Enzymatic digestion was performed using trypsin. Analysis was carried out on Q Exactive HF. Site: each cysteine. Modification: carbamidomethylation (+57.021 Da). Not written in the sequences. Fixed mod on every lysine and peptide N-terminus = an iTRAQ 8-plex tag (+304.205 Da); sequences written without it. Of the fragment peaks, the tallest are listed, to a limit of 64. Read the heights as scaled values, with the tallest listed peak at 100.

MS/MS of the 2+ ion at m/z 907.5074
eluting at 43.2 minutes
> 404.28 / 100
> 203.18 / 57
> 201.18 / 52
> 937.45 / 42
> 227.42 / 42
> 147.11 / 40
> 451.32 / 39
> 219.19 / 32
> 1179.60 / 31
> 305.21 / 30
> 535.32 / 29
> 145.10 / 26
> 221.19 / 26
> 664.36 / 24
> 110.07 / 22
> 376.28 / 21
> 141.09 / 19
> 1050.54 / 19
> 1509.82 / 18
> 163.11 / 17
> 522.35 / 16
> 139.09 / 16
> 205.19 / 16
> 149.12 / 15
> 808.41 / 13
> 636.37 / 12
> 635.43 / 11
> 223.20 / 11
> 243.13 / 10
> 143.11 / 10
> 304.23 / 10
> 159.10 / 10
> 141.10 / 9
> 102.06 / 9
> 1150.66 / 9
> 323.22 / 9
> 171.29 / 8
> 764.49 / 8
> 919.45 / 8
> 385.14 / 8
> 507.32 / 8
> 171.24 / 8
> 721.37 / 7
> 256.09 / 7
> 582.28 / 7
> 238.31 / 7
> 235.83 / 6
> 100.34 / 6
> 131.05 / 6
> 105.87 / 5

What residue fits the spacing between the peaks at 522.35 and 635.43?
Peak-to-peak difference 113.08; matches leucine or isoleucine (L/I), residue mass 113.08.

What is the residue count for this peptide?
Length: 11 residues.

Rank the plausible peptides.
VMEGSELELAK
P(correct): 0.99

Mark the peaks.
451.32	y1
522.35	y2
635.43	y3
764.49	y4
1150.66	y8
404.28	b1
535.32	b2
664.36	b3
721.37	b4
808.41	b5
937.45	b6
1050.54	b7
919.45	b6-H2O
376.28	a1
507.32	a2
636.37	a3
243.13	EL internal
305.21	intact tag

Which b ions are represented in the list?
b1, b2, b3, b4, b5, b6 and b7.

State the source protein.
Nuclear mitotic apparatus protein 1 (NUMA1, A0A452DV52), residues 87 to 97; it is shared, with other genes numbering 6.

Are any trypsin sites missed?
Missed cleavages: none.